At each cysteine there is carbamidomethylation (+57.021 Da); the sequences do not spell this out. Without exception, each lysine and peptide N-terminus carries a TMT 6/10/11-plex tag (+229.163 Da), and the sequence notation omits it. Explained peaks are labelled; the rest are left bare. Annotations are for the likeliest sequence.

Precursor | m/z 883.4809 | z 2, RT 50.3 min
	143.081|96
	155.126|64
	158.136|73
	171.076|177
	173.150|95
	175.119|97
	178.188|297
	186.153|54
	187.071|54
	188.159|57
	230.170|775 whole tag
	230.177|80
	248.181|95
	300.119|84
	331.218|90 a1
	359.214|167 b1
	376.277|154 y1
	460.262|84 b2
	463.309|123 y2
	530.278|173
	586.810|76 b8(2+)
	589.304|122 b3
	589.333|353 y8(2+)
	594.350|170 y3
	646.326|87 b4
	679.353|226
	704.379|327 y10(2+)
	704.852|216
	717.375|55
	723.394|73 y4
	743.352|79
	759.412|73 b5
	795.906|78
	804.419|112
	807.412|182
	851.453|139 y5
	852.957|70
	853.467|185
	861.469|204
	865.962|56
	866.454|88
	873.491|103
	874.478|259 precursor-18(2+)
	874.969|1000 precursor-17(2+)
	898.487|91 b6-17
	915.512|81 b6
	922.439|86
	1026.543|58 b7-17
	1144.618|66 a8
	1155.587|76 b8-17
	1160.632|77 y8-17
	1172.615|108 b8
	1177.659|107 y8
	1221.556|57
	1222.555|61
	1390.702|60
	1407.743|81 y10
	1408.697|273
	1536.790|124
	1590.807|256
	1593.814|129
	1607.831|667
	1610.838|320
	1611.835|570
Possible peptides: {"ETEGLRQEMSK": "near certain"}
Modified residues: only the fixed ones; Calculated mass: 1764.9446 Da; Mass error: +1.5 ppm; Source protein: Apolipoprotein A-I (APOA1, P02647); Protein's organism: Homo sapiens; Measured neutral mass: 1764.947 Da

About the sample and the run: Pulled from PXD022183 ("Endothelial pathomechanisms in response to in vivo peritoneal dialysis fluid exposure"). The sample originates from Homo sapiens. The study examines how exposure to conventional glucose-based peritoneal dialysis fluid changes the proteome of peritoneal vascular endothelium. Omental arterioles were micro-dissected from biopsies of children on peritoneal dialysis and of age-matched controls with normal renal function, then compared by TMT multiplexed proteomics; a parallel in vitro endothelial cell model tested dialysis fluid with and without alanyl-glutamine. For digestion, trypsin was used. Mass spectrometer: Q Exactive. Fragmentation method: HCD.